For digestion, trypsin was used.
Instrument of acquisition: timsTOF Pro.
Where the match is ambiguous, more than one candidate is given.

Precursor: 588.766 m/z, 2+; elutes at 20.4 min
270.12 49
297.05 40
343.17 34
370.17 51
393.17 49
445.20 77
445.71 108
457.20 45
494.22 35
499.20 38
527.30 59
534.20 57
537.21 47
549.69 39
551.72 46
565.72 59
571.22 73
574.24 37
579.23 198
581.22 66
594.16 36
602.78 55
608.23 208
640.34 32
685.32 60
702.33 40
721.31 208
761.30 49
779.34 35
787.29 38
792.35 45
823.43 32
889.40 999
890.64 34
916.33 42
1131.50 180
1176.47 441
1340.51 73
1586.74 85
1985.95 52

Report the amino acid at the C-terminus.
K (lysine).

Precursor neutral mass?
(m/z − 1.00728) × 2 = 1175.517 Da.

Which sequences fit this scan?
WTPAIADC[Carbamidomethyl]DK 0.99

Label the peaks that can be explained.
889.40 is y8; 721.31 is y6; 608.23 is y5; 445.20 is y8++; 270.12 is b2-H2O; 537.21 is y4; 792.35 is y7; 640.34 is b6

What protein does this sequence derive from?
J domain-containing protein (PDIGIT_LOCUS6225, A0A9W4UBD0), residues 465 to 474.